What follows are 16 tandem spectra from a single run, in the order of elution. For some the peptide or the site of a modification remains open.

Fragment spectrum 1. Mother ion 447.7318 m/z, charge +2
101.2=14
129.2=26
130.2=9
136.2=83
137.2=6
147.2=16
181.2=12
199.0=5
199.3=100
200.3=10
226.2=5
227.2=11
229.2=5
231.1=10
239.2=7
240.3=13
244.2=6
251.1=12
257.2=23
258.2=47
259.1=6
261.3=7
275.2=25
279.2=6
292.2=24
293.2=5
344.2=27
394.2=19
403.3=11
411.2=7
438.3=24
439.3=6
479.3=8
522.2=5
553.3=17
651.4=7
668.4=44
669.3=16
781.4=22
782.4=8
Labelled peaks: y1-H2O 129.2, immonium Y 136.2, y1 147.2, a2 199.3, b2 227.2, y2-H2O 257.2, y2-NH3 258.2, y2 275.2, y3 438.3, y4 553.3, y5-NH3 651.4, y5 668.4, y5 isotope 669.3, y6 781.4, y6 isotope 782.4
Potential peptides: {"IIDDYQK": 0.98}

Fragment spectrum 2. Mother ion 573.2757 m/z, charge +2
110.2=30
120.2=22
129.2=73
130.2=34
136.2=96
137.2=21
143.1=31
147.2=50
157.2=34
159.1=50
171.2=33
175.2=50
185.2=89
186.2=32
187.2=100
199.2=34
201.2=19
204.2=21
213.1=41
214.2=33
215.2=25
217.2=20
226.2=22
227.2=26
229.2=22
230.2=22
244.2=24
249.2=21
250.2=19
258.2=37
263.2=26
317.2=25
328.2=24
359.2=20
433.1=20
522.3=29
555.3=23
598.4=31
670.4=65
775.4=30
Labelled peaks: y1-H2O 129.2, y1 147.2, a2 159.1, b2 187.2, y2 204.2, a3 230.2, b3 258.2, y3 317.2, y7 775.4
Potential peptides: {"DAALNNDDLGK": 0.90}

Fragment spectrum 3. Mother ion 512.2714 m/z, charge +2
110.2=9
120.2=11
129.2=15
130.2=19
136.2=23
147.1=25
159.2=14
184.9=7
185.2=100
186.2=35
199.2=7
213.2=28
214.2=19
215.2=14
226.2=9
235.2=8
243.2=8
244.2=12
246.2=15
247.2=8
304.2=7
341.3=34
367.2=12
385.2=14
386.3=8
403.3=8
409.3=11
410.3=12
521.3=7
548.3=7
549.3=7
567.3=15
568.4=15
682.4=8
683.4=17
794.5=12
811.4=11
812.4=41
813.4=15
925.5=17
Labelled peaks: y1-H2O 129.2, y1-NH3 130.2, immonium Y 136.2, y1 147.1, a2 185.2, b2 213.2, y2 246.2, y3 409.3, y5-H2O 549.3, y5 567.3, y6 682.4, y7 811.4
Potential peptides: {"VLEDGTYVK": 0.95}

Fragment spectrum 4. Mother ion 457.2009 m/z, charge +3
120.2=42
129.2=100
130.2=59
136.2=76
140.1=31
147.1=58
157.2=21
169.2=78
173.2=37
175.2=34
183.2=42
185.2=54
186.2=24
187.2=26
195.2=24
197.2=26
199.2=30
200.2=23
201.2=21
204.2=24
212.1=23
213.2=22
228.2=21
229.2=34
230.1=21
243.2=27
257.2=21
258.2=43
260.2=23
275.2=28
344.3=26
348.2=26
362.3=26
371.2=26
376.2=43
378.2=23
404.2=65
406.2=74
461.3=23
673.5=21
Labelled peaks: nothing assigned
Potential peptides: not identified

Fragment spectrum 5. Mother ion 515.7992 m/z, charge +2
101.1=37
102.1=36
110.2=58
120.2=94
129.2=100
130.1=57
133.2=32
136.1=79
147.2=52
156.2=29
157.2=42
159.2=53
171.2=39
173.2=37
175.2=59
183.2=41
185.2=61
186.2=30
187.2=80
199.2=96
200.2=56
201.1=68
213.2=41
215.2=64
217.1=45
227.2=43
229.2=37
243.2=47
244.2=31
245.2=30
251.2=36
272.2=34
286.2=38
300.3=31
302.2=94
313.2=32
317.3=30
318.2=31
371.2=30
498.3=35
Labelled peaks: nothing assigned
Potential peptides: no reliable match

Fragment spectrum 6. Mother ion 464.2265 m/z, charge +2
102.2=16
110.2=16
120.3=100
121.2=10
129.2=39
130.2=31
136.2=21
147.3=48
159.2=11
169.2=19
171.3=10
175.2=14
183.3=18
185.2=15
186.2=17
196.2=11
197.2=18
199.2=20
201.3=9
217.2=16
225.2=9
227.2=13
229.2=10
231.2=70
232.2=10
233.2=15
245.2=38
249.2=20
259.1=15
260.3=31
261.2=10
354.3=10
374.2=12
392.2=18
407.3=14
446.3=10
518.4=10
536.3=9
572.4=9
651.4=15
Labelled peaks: a1 102.2, immonium F 120.3, y1-H2O 129.2, y1 147.3, a2 249.2, b2-H2O 259.1, y2 260.3, b3-H2O 374.2, b3 392.2, y3 407.3, y4-H2O 518.4, y4 536.3, y5 651.4
Potential peptides: {"EFDEFLK": 0.90}

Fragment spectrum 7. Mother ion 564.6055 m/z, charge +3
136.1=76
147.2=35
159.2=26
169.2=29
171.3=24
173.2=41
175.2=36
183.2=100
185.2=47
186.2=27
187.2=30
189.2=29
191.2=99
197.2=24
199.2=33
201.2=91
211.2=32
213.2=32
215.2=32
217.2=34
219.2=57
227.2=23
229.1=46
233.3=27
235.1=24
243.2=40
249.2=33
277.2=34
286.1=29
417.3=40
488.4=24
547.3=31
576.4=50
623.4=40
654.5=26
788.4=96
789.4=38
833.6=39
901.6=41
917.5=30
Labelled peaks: immonium Y 136.1, y1 175.2, a2 191.2, b2 219.2, y4 576.4, y10^2+ 623.4, y6 788.4, y6 isotope 789.4
Potential peptides: {"AFEVTDLQPDHTYR": 0.80, "none of these": 0.20}

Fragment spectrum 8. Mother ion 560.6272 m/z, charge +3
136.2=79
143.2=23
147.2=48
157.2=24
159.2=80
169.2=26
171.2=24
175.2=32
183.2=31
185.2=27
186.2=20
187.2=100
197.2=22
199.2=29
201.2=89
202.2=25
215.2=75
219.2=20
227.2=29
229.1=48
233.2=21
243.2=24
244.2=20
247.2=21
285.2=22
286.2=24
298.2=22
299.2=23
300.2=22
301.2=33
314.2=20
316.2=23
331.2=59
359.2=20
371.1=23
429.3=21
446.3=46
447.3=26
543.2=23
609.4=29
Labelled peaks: nothing assigned
Potential peptides: unidentified

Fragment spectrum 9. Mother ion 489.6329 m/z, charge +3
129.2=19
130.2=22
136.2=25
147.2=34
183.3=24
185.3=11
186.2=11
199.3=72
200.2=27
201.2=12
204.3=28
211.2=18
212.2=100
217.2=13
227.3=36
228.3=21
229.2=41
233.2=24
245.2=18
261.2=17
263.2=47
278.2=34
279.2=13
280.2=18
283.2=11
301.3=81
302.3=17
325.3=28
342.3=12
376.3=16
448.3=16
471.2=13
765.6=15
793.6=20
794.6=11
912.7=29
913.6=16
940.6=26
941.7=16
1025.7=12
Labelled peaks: y1-H2O 129.2, y1-NH3 130.2, y1 147.2, y2-H2O 186.2, a2 199.3, y2 204.3, b2 227.3, b3-H2O 280.2, y3-H2O 283.2, y3 301.3, y4 448.3
Potential peptides: {"IIANRPALGIFPGK": 0.90}

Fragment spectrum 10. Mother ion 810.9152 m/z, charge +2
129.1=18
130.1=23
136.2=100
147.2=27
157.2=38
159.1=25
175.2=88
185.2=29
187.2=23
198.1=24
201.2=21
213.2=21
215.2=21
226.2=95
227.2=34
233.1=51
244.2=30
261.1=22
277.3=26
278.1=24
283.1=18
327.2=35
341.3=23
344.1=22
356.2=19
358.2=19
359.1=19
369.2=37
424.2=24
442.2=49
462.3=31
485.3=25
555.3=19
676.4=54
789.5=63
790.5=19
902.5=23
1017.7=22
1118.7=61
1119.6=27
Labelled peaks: y1-H2O 157.2, y1 175.2, b2-NH3 261.1, b2 278.1, b3-NH3 358.2, y4 462.3, b4-H2O 485.3, y6 676.4, y7 789.5, y7 isotope 790.5, y8 902.5, y9 1017.7, y10 1118.7, y10 isotope 1119.6
Potential peptides: {"YNPQTDIITITADR": 0.99}

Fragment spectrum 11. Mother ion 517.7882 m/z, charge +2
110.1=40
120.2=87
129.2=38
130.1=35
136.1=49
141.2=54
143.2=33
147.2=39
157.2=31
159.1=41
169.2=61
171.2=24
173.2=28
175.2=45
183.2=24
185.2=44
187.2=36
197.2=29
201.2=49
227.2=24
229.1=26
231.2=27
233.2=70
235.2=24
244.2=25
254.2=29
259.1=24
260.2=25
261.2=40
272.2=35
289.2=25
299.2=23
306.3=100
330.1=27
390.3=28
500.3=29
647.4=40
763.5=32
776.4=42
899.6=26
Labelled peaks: nothing assigned
Potential peptides: unidentified

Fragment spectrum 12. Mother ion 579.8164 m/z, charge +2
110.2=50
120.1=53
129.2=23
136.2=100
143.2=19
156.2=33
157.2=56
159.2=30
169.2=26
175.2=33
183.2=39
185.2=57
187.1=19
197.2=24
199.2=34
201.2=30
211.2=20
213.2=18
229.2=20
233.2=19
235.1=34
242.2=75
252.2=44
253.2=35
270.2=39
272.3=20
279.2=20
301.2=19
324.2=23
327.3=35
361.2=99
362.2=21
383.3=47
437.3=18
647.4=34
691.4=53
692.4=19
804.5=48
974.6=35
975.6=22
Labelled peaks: a2 or y1-H2O 157.2, immonium W 159.2, y1 175.2, b2 185.2, b3 242.2, a4 327.3, y2 361.2, y2 isotope 362.2, y5 691.4, y5 isotope 692.4, y6 804.5, y8 974.6, y8 isotope 975.6
Potential peptides: {"LAGLLTNDWR": 0.95}

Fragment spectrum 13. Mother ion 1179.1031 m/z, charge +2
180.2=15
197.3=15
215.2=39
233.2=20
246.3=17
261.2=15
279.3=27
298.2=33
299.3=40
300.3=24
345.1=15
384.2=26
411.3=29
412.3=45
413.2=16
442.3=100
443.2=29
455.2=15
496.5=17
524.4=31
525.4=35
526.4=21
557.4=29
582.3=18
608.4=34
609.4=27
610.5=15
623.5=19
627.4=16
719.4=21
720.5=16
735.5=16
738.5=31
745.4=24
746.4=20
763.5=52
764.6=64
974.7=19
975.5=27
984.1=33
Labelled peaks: nothing assigned
Potential peptides: no peptide assigned

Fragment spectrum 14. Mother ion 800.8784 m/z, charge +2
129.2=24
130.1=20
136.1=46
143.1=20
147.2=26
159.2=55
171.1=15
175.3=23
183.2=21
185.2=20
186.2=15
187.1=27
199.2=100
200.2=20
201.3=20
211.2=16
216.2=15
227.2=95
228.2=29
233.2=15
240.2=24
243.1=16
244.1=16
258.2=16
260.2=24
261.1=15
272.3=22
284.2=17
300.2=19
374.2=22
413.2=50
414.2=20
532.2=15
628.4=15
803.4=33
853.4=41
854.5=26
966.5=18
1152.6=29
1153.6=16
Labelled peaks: nothing assigned
Potential peptides: no confident match

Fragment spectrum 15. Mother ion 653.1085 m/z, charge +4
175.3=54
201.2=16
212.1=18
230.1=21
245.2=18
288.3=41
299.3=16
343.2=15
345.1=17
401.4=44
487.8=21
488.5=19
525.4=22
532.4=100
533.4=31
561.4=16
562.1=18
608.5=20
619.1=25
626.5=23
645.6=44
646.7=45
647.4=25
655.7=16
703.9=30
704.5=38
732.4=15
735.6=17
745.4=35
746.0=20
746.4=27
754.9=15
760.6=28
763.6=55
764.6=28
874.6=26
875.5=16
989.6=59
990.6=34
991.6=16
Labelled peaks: nothing assigned
Potential peptides: unidentified

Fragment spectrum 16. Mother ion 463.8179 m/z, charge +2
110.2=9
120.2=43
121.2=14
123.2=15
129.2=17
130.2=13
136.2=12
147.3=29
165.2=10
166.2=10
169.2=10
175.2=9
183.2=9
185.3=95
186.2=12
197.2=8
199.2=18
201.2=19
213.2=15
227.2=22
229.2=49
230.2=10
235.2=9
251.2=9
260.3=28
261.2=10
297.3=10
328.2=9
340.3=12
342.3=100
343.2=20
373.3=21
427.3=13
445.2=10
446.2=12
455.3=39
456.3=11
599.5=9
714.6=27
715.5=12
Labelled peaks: y1-H2O 129.2, y1 147.3, a2 185.3, b2 213.2, y2 260.3, b3 328.2, y3 373.3, y5 599.5, y6 714.6, y6 isotope 715.5
Potential peptides: {"VIDLLLIK": 0.75, "none of these": 0.25}

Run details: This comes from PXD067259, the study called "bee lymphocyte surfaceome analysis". In terms of species, the sample is from Apis mellifera. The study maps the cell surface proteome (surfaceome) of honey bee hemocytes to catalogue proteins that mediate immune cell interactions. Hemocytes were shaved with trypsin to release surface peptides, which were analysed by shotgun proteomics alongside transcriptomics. Experimental condition: material: hemocytes; extract: cell-surface tryptic shaving peptides. The digestion used trypsin. Tandem mass spectra were obtained on Orbitrap Exploris 240 by means of HCD fragmentation. Low-resolution MS/MS; allow 0.5 m/z on fragment masses.